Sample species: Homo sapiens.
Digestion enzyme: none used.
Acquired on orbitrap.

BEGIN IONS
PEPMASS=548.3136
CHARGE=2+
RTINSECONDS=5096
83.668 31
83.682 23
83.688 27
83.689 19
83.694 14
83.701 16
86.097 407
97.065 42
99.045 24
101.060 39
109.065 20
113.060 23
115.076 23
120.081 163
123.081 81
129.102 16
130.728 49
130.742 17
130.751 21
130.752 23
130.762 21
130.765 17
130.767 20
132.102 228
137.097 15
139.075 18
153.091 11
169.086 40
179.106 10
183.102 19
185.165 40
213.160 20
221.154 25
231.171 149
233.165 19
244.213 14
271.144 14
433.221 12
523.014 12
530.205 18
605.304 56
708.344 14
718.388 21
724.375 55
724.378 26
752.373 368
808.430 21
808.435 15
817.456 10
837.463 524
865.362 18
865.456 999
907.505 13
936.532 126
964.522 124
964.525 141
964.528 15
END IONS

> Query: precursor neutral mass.
It is 1094.613 Da, since (m/z − 1.00728) × 2 gives that value.

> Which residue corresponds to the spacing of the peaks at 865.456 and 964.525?
They sit 99.069 apart, and that matches valine (V) (residue mass 99.068).

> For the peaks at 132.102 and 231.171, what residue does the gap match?
Between the peaks lies a gap of 99.069, matching valine (V), for which the residue mass is 99.068.

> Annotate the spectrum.
86.097 → L/I immonium
120.081 → F immonium
132.102 → y1
213.160 → y2-18
231.171 → y2
433.221 → b3
605.304 → b5
724.378 → a6
752.373 → b6
837.463 → a7
865.456 → b7
936.532 → a8
964.525 → b8

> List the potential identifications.
FERATFLVI
Certainty: secure, 99%
Other candidates: none in contention

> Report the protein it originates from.
Ras-related GTP-binding protein A (RRAGA, Q7L523), residues 206 to 214 (shared; other genes: 1).

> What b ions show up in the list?
b3, b5, b6, b7 and b8.

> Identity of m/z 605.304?
m/z 605.304 is assigned as b5, that is, the first 5 residues (FERAT), charge 1+.

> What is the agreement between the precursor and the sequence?
Taking 548.3135 as the calculated m/z, the error equals +0.2 ppm.